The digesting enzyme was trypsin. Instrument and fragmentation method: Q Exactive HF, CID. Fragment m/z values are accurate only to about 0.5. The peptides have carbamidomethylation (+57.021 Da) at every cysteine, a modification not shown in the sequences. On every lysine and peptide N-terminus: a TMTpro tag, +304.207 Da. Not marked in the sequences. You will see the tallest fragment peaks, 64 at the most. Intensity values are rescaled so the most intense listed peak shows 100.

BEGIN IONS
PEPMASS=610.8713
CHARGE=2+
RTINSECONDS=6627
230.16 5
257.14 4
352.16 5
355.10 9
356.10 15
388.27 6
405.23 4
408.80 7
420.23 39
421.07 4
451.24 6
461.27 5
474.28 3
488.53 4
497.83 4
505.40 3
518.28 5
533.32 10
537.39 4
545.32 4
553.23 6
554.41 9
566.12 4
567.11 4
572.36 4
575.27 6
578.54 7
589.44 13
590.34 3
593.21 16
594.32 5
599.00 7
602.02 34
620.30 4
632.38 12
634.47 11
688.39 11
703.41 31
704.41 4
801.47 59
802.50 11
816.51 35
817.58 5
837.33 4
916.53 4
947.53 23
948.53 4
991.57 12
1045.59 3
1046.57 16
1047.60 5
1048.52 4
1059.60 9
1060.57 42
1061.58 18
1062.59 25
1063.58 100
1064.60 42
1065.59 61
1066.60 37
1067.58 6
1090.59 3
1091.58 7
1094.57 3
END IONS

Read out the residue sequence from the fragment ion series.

Charge 2+ and m/z 610.8713 put the neutral mass of the precursor at 1219.728 Da.

From a start of water plus a proton (19.018), the y ions read from the C-terminal end:
y? 405.23: +386.21 = an unresolved gap
y? 518.28: +113.05 = L/I
y? 589.44: +71.16 = A
y? 688.39: +98.95 = V
y? 801.47: +113.08 = L/I
The whole peptide (MH+) lies 419.27 above the last y ion, matching D with the terminal +304.21

Beginning at a proton (1.007), read the b ions from the N-terminus:
b1 420.23: +419.22 = D with the terminal +304.21
b2 533.32: +113.09 = L/I
b3 632.38: +99.06 = V
b4 703.41: +71.03 = A
b5 816.51: +113.10 = L/I
b6 947.53: +131.02 = M
b7 1046.57: +99.04 = V
MH+ less water exceeds the last b ion by 156.15, corresponding to R

This spectrum was matched to DIVALMVR, which has a computed mass of 1219.728 Da. Telling L from I takes more than these masses.

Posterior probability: 99%
Assigned peaks: 257.14 (y2-NH3), 388.27 (y3-NH3), 405.23 (y3), 420.23 (b1), 421.07 (b1 M+1), 505.40 (a2), 518.28 (y4), 533.32 (b2), 572.36 (y5-NH3), 589.44 (y5), 590.34 (y5 M+1), 602.02 (parent-H2O^2), 632.38 (b3), 688.39 (y6), 703.41 (b4), 704.41 (b4 M+1), 801.47 (y7), 802.50 (y7 M+1), 816.51 (b5), 817.58 (b5 M+1), 947.53 (b6), 948.53 (b6 M+1), 1046.57 (b7), 1047.60 (b7 M+1)